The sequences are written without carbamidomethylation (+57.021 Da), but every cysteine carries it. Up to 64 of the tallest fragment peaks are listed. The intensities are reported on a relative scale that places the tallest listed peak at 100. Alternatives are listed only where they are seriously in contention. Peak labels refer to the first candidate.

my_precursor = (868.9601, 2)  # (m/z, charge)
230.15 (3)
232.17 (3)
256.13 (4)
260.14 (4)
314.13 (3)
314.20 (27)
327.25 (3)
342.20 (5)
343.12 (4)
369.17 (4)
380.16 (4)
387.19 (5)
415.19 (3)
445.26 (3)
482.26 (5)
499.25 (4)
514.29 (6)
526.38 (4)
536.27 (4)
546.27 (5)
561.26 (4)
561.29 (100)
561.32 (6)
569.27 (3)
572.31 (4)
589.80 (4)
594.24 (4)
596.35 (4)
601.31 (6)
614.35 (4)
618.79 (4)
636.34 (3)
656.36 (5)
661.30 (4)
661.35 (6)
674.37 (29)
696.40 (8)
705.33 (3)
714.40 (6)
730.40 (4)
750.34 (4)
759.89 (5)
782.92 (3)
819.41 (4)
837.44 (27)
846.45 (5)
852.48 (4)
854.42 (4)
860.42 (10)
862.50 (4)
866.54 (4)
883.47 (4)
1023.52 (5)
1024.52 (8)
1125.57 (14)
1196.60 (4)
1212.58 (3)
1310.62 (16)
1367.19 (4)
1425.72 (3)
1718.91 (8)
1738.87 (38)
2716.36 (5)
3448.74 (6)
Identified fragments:
561.29  y5
674.37  y6 +L
837.44  y7 +Y
1023.52  y8 +W
1310.62  y11 +DAT
314.20  b3 +TVL
714.40  b7
230.15  y2-H2O
656.36  y6-H2O
819.41  y7-H2O
589.80  y10-NH3²⁺
759.89  y13-H2O²⁺
696.40  b7-H2O
342.20  internal-LLD
Possible identities:
1. TVLLDATWYLPTDTK 90%
Mods: none; Monoisotopic mass: 1735.9033 Da; Explained intensity: 48%; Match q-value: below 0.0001; From protein: Probable 3-mercaptopyruvate sulfurtransferase (tum1, Q9USJ1); Neutral mass: 1735.906 Da; Stretches of unproven order: T1-L3, D5-T7, P11-K15

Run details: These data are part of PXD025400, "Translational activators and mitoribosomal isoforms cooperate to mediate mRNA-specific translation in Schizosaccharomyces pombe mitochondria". This one is from Schizosaccharomyces pombe 927. The sample: material: mitochondria; extract: anti-cMyc immunoprecipitate. Proteolysis: trypsin. The experiment used timsTOF Pro as its mass spectrometer.